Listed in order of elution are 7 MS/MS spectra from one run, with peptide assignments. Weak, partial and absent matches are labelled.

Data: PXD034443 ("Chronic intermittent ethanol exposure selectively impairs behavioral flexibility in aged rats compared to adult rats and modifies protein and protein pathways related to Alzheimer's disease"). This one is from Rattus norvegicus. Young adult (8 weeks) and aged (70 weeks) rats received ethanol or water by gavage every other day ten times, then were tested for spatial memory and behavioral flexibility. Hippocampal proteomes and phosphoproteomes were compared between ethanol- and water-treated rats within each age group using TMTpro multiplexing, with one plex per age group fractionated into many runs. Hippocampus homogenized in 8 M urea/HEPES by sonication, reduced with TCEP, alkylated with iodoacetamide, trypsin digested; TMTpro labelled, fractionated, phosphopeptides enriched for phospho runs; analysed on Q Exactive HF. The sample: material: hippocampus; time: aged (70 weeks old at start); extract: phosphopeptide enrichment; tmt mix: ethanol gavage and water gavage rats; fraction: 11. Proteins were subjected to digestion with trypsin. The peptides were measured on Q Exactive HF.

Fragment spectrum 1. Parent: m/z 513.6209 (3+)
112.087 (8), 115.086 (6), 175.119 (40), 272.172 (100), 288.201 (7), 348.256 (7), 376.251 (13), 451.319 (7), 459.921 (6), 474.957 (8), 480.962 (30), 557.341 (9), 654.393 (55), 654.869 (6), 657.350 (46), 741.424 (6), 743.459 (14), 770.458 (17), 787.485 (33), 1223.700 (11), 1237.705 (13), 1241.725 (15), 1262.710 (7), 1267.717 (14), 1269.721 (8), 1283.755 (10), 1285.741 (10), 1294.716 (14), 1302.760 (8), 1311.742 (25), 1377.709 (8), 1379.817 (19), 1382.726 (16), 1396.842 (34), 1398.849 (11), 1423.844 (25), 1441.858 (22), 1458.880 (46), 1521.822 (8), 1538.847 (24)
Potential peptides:
1) (+304.21)-RRT(+79.97)SPPVSVR (confidence 0.55)
2) (+304.21)-RRTS(+79.97)PPVSVR (confidence 0.35)
Protein: Syntaphilin (Snph, B5DF41)
Observed mass: 1537.841 Da
Peak identities under the best match:
112.09: imm. R-NH3
175.12: y(1)
480.96: precursor-H3PO4³⁺
557.34: y(5)
654.39: y(6)
741.42: y(7)
787.49: b(4)-H3PO4
1538.85: precursor

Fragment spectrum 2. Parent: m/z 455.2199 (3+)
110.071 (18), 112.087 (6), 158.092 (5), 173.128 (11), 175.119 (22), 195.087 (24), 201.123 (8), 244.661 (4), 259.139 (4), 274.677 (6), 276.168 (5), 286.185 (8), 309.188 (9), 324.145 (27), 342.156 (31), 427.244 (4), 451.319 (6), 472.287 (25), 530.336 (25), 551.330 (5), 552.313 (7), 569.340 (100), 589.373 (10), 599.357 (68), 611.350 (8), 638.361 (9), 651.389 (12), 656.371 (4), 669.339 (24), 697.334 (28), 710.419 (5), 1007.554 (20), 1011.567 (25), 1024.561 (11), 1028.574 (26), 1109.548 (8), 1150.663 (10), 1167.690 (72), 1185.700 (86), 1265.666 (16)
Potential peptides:
1) (+304.21)-S(+79.97)RS(+79.97)PPVTR (confidence 0.99)
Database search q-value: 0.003
Observed mass: 1362.638 Da
Peak identities:
112.09: imm. R-NH3
158.09: y(1)-NH3
175.12: y(1)
259.14: y(2)-NH3
276.17: y(2)
472.29: y(4)
530.34: b(2)-H3PO4
551.33: y(5)-H2O
552.31: y(5)-NH3
569.34: y(5)
638.36: y(6)-H3PO4
697.33: b(3)-H3PO4

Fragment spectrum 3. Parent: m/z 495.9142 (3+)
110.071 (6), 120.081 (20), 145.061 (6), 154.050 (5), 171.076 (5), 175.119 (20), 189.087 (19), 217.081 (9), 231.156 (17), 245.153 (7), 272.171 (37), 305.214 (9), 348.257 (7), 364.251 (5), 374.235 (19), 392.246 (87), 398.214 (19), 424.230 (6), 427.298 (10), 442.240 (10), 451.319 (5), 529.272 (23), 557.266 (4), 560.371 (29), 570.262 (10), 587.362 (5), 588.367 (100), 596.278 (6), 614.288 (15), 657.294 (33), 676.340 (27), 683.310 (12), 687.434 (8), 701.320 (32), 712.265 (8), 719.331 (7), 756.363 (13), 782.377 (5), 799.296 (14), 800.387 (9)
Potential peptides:
1) (+304.21)-SPVVSGDTS(+79.97)PR (confidence 0.95)
2) (+304.21)-SPVVSGDT(+79.97)SPR (confidence 0.05)
Observed mass: 1484.721 Da
Peak identities under the best match:
145.06: internal SG
175.12: y(1)
189.09: internal DT-CO
217.08: internal DT
272.17: y(2)
305.21: cleaved tag
364.25: a(1)
392.25: b(1)
442.24: y(4)-H3PO4
557.27: y(5)-H3PO4
560.37: a(3)
588.37: b(3)
614.29: y(6)-H3PO4
687.43: b(4)
701.32: y(7)-H3PO4
712.27: y(6)
799.30: y(7)
800.39: y(8)-H3PO4

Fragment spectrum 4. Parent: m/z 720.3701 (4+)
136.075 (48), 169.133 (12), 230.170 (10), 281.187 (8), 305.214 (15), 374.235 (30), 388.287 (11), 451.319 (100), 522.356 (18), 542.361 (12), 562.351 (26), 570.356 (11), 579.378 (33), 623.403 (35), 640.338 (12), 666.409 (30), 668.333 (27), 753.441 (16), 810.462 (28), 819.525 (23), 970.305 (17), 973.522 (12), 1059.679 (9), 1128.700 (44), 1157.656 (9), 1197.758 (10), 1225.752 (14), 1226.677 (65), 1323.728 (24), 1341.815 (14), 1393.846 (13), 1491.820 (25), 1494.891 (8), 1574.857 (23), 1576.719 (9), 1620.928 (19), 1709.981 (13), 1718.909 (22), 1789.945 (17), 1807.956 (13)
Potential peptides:
1) (+304.21)-S(+79.97)PVGK(+304.21)S(+79.97)PPATGSAYGSSQK(+304.21) (confidence 0.98)
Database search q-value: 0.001
Observed mass: 2877.451 Da
Peak identities:
136.08: imm. Y
305.21: cleaved tag
451.32: y(1)
562.35: y(2)-NH3
570.36: b(3)-H3PO4
579.38: y(2)
640.34: a(3)
666.41: y(3)
668.33: b(3)
753.44: y(4)
810.46: y(5)
973.52: y(6)
1059.68: b(5)-H3PO4
1157.66: b(5)
1226.68: b(6)-H3PO4
1323.73: b(7)-H3PO4
1491.82: b(9)-H3PO4
1807.96: b(13)-H3PO4

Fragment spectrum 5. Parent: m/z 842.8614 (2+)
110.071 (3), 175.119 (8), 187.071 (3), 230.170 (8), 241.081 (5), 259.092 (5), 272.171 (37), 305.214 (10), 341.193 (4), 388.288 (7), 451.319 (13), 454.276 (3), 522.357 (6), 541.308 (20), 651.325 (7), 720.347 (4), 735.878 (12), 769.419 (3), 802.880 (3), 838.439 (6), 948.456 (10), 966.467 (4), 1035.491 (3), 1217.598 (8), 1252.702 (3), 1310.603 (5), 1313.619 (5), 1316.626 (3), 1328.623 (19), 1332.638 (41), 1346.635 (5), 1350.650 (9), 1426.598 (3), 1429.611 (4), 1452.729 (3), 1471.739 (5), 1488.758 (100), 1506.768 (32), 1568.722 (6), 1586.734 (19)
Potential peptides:
1) (+304.21)-GSSDS(+79.97)LDSLS(+79.97)PR (confidence 0.95)
Protein: Neurabin-1 (Ppp1r9a, O35867)
Observed mass: 1683.708 Da
Peak identities:
175.12: y(1)
272.17: y(2)
305.21: cleaved tag
341.19: y(3)-H3PO4
454.28: y(4)-H3PO4
541.31: y(5)-H3PO4
651.33: b(4)
720.35: b(5)-H3PO4
769.42: y(7)-H3PO4
948.46: b(7)-H3PO4
1035.49: b(8)-H3PO4

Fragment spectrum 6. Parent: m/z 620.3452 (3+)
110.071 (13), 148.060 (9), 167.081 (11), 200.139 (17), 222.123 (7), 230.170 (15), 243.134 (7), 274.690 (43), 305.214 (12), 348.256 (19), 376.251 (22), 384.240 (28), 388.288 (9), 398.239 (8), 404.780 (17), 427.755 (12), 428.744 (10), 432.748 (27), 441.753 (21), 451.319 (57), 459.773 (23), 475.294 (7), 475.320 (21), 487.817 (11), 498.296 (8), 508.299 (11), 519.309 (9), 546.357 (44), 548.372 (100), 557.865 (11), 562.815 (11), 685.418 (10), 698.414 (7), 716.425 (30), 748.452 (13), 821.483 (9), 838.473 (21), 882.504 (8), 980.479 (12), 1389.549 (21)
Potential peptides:
1) (+304.21)-AVATS(+79.97)PSLEAPK(+304.21) (confidence 0.90)
2) (+304.21)-AVAT(+79.97)SPSLEAPK(+304.21) (confidence 0.05)
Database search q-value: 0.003
Protein: G protein regulated inducer of neurite outgrowth 2 (Gprin2, D3ZH78)
Observed mass: 1858.014 Da
Peak identities under the best match:
243.13: internal LE
274.69: y(2)²⁺
305.21: cleaved tag
348.26: a(1)
376.25: b(1)
451.32: y(1)
475.32: b(2)
546.36: b(3)
548.37: y(2)
716.43: b(5)-H3PO4
748.45: y(4)
980.48: b(7)-H2O

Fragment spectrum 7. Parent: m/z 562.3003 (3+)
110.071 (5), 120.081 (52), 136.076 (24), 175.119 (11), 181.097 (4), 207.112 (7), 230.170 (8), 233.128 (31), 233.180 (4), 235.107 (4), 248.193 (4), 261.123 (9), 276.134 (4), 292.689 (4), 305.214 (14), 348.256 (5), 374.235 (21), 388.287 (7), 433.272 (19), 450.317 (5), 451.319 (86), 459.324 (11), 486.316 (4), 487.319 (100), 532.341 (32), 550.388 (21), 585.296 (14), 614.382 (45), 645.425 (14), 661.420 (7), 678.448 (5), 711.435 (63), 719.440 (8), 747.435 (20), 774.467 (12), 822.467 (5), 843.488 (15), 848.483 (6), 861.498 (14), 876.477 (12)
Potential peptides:
1) (+304.21)-S(+79.97)LPYEPYK(+304.21) (confidence 0.99)
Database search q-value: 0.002
Protein: Macrophage immunometabolism regulator (Macir, A6JR86)
Observed mass: 1683.879 Da
Peak identities:
136.08: imm. Y
233.13: internal PY-CO
261.12: internal PY
305.21: cleaved tag
451.32: y(1)
487.32: b(2)-H3PO4
585.30: b(2)
614.38: y(2)
711.44: y(3)
747.44: b(4)-H3PO4
822.47: y(4)-H2O
876.48: b(5)-H3PO4